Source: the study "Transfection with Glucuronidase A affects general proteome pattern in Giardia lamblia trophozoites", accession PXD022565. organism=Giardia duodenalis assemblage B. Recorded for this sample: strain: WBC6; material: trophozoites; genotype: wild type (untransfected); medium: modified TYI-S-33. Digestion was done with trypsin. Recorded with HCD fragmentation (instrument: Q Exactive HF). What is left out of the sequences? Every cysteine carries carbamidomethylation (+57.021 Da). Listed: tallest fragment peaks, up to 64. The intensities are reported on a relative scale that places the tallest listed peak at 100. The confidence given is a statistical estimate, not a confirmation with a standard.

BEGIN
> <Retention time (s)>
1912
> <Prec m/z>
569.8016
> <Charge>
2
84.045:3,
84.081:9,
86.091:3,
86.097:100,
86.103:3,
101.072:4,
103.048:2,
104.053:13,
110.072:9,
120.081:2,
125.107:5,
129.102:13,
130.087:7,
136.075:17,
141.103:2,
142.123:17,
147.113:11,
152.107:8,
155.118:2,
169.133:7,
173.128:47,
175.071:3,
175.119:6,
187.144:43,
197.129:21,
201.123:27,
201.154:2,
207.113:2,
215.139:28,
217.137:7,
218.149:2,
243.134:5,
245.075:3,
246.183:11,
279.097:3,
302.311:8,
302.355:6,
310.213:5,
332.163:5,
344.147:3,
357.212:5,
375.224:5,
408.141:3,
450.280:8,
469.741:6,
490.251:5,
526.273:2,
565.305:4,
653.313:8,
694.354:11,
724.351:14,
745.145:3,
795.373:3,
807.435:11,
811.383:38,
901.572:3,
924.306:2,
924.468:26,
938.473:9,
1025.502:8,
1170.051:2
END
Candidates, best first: {"LTLSAYDEVK": "secure, 99%"}
Mods: none
Formula: C51H83N11O18
Theoretical neutral mass: 1137.5918 Da
Bond coverage: 8 of 9
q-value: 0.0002
From protein: Uncharacterized protein (QR46_2370, A0A132NUB7)
Position in protein: 311-320
Order taken from the database: L1-T2
Ion assignments:
immonium E-H2O 84.045
immonium K-NH3 84.081
immonium L/I 86.097
y1-H2O+ 129.102
y1-NH3+ 130.087
immonium Y 136.075
y1+ 147.113
a2+ 187.144
b2-H2O+ 197.129
b2+ 215.139
internal-DE 245.075
y2+ 246.183
internal-YD 279.097
b3-H2O+ 310.213
internal-DEV 344.147
y3-H2O+ 357.212
y3+ 375.224
internal-YDE 408.141
y4+ 490.251
y5+ 653.313
y6+ 724.351
y7+ 811.383
y8+ 924.468
Probably co-isolated: SLMIEDFRK [z=2] - b2+ 201.123, b3+ 332.163, y3+ 450.280, y5+ 694.354, y6+ 807.435, y7+ 938.473